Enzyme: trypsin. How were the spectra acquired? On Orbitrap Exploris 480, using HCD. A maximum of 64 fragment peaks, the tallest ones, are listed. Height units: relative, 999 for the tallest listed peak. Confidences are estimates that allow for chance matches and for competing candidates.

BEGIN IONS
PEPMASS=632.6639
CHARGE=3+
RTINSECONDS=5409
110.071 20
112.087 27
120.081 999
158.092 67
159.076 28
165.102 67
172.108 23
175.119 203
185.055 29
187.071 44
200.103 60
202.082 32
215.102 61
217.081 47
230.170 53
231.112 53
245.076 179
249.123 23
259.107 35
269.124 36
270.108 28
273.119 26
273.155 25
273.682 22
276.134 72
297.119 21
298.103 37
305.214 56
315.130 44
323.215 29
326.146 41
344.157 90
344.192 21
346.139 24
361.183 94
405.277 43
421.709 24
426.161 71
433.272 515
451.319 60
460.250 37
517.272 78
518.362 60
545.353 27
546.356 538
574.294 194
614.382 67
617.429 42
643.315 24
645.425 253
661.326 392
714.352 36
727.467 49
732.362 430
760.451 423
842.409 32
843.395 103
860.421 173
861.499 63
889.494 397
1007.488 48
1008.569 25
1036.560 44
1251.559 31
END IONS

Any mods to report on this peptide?
Yes (a TMTpro tag on the N-terminus).

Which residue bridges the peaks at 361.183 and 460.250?
Here the gap is 99.067, a match for valine (V) with its residue mass of 99.068.

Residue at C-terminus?
Arginine [R].

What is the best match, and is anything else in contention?
- (tmtpro)-QLVDEFQASGGVGER | almost certain

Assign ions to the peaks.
{"y1": 175.119, "y3": 361.183, "y4": 460.250, "y5": 517.272, "y6": 574.294, "y7": 661.326, "y8": 732.362, "y9": 860.421, "y10": 1007.488, "y12": 1251.559, "b1": 433.272, "b2": 546.356, "b3": 645.425, "b4": 760.451, "b5": 889.494, "b6": 1036.560, "y1-17": 158.092, "y3-17": 344.157, "y7-18": 643.315, "y8-18": 714.352, "y9-18": 842.409, "y9-17": 843.395, "y9-18^2": 421.709, "a1": 405.277, "a2": 518.362, "a3": 617.429, "a5": 861.499, "a6": 1008.569, "AS internal": 159.076, "QA-28 internal": 172.108, "GE internal": 187.071, "QA internal": 200.103, "SGG internal": 202.082, "VD internal": 215.102, "DE-28 internal": 217.081, "DE internal": 245.076, "ASGG internal": 273.119, "FQ internal": 276.134, "imm R-17": 112.087, "imm F": 120.081, "intact tag": 305.214}

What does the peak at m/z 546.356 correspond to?
That's b2 at m/z 546.356, in other words the first 2 residues (QL), charge 1+.

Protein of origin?
Carnitine O-acetyltransferase (CRAT, P43155), residues 68 to 82.